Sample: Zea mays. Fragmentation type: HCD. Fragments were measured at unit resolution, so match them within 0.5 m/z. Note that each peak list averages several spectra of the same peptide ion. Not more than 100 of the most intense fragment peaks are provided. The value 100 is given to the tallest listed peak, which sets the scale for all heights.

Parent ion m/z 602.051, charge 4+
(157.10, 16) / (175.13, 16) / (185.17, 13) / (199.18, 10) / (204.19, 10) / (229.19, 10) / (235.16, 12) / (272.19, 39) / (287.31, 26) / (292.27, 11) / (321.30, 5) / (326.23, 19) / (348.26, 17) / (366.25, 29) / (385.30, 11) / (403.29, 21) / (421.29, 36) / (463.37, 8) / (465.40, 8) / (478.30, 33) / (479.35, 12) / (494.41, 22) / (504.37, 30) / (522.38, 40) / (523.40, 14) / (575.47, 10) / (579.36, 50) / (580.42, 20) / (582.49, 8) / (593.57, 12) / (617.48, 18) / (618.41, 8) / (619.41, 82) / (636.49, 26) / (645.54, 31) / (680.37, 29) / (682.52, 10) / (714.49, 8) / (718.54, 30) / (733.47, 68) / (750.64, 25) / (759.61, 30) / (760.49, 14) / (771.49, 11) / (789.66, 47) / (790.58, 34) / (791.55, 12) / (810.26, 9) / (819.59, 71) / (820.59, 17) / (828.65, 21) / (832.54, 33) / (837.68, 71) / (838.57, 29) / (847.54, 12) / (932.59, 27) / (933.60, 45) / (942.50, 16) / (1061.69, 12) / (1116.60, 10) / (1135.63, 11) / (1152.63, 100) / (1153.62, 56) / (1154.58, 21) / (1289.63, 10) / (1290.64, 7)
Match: KYEPTIGVEVHPLDFTTNC[Carbamidomethyl]GK
Probability correct: 99%
Other possibilities: -
Share of listed intensity explained: 47% | Bond coverage: 12 of 20 | Stretches of unproven order: K1-Y2, P4-T5, G7-V8, E9-V10, P12-L13, D14-F15, N18-C19, G20-K21
Annotated peaks: 204.19 (y2), 292.27 (b2), 403.29 (b3-H2O), 421.29 (b3), 478.30 (y4), 479.35 (y4 isotope), 579.36 (y5), 580.42 (y5 isotope), 619.41 (b5), 636.49 (y11-H2O^2), 645.54 (y11^2), 680.37 (y6), 714.49 (b6-H2O), 759.61 (y13^2), 771.49 (b7-H2O), 789.66 (b7 or b14^2), 828.65 (y15-H2O^2), 837.68 (y15^2), 942.50 (y8), 1116.60 (b10), 1135.63 (y10-NH3), 1152.63 (y10), 1153.62 (y10 isotope), 1289.63 (y11), 1290.64 (y11 isotope)